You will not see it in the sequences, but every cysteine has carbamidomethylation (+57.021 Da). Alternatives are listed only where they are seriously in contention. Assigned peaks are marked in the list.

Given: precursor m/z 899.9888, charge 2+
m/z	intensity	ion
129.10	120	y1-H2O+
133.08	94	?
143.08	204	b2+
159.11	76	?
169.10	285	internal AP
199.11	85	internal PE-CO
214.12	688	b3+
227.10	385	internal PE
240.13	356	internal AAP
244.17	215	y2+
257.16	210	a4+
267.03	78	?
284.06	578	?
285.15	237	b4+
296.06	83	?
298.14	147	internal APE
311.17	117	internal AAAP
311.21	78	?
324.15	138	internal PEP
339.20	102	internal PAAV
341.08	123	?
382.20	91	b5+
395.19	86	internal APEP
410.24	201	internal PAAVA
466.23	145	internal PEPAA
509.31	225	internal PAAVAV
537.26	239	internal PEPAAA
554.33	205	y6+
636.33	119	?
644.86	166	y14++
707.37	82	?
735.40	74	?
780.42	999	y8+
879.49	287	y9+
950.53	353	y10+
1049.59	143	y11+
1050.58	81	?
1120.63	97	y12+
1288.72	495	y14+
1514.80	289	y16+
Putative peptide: AAAAPEPAAVAVPEPAAAPK
Assignment confidence: firm, 99%
PTMs: none; Chemical formula: C81H131N21O25; Monoisotopic mass: 1797.9625 Da; Mass error: +0.3 ppm; Explained intensity: 83%; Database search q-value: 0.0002; Species: Danio rerio; Residues whose order the peaks leave open: P7-A8, P13-E14, P15-A18, P19-K20

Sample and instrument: The sample was obtained from Danio rerio. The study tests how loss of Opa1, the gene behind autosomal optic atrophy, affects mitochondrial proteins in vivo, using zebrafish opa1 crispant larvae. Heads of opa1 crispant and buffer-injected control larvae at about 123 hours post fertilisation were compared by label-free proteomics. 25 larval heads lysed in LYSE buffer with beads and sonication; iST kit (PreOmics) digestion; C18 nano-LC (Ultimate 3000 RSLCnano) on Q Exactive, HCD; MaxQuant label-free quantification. Recorded for this sample: material: larval heads. Enzyme: trypsin. The instrument was Q Exactive. Note that fragments of known charge are reported as if singly charged.